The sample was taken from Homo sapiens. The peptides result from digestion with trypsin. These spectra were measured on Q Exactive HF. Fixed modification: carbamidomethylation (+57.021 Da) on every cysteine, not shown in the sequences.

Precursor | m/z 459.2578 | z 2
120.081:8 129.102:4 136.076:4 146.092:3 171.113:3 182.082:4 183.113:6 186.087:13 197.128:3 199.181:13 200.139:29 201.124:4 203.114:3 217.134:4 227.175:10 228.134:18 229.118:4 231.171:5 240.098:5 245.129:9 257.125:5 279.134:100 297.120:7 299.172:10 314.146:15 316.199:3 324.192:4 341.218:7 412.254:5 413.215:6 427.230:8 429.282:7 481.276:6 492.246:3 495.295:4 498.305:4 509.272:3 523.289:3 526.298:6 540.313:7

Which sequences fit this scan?
1. ILGQQVPY - 0.98

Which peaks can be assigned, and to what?
| m/z | ion |
|---|---|
| 136.076 | imm. Y |
| 182.082 | y_1 |
| 199.181 | a_2 |
| 227.175 | b_2 |
| 279.134 | y_2 |
| 299.172 | internal LGQ |
| 314.146 | internal GQQ |
| 412.254 | b_4 |
| 413.215 | internal GQQV |
| 427.230 | internal LGQQ |
| 523.289 | b_5-NH3 |
| 540.313 | b_5 |

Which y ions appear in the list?
y1 and y2.